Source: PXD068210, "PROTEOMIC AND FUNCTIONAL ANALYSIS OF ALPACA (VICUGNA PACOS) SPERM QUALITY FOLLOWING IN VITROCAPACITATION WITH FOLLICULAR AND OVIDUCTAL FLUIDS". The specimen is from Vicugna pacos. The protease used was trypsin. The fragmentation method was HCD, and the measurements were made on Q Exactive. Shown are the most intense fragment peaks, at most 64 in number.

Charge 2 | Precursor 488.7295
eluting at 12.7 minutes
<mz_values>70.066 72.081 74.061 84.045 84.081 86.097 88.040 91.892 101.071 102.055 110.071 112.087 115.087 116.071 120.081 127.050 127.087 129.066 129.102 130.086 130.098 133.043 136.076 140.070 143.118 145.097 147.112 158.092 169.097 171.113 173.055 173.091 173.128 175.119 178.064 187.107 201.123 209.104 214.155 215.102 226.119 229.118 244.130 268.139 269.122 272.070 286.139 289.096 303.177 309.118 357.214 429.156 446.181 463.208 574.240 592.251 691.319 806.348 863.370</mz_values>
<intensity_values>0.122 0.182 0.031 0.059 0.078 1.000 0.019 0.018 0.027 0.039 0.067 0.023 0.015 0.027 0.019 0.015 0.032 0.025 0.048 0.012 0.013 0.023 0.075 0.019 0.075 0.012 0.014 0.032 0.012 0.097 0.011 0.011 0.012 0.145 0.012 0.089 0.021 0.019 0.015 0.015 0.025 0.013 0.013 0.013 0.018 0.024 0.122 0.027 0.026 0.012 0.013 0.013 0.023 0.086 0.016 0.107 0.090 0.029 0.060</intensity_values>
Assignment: LGDVEC(+57.02)QR
Certainty: 0.99
Modifications: carbamidomethylation on C6 | Formula: C38H65N13O15S | Intensity explained: 74% | Bond coverage: 7 of 7 | Protein match: Complement component C6 (C6, A0A6J0AMY2) | Species: Vicugna pacos | Residues whose order the peaks leave open: none
Labelled peaks: 86.097 (imm(L/I)), 72.081 (imm(V)), 175.119 (y1), 286.139 (b3), 592.251 (y4), 171.113 (b2), 691.319 (y5), 187.107 (int. DV-CO), 463.208 (y3), 143.118 (a2), 863.370 (y7), 84.045 (imm(E-H2O)), 102.055 (imm(E)), 158.092 (y1-NH3), 806.348 (y6), 101.071 (imm(Q)), 289.096 (int. C(+57.02)Q), 303.177 (y2), 446.181 (y3-NH3), 112.087 (imm(R-NH3)), 133.043 (imm(C(cam))), 201.123 (int. VE-CO), 88.040 (imm(D)), 574.240 (y4-H2O), 215.102 (int. DV), 229.118 (int. VE), 173.055 (int. GD)